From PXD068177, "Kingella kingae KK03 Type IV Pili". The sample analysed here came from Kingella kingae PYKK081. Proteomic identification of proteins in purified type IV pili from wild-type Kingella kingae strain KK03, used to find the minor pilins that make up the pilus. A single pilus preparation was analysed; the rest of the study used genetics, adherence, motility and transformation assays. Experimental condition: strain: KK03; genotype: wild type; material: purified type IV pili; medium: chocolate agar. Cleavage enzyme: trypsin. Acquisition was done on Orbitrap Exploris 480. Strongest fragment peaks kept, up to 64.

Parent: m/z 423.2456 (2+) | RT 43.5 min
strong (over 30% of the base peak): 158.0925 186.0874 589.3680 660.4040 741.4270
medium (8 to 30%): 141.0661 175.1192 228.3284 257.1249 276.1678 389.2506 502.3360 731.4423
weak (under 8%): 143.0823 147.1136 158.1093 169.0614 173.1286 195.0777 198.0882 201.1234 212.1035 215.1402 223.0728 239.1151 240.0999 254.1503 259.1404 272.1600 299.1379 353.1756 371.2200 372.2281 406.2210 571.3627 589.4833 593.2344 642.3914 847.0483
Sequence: NAASLLTR
Chance of being right: 0.99
Other candidates: none close
Mods: none; Molecular formula: C35H64N12O12; Calculated mass: 844.4767 Da; Precursor error: -0.0 ppm; Bond coverage: 7 of 7; Protein match: Tfp pilus assembly protein PilW (NCTC10529_01295, A0AAX2J5G7); Taxon: Kingella kingae; Stretches of unproven order: none
What each peak is: 143.08: int(AA), 158.09: a2, 169.06: b2-NH3, 173.13: int(SL-CO), 175.12: y1, 186.09: b2, 201.12: int(SL), 215.14: int(LT), 239.12: b3-H2O, 240.10: b3-NH3, 254.15: int(ASL-H2O), 257.12: b3, 259.14: y2-NH3, 272.16: int(ASL), 276.17: y2, 372.23: y3-NH3, 389.25: y3, 502.34: y4, 571.36: y5-H2O, 589.37: y5, 642.39: y6-H2O, 660.40: y6, 731.44: y7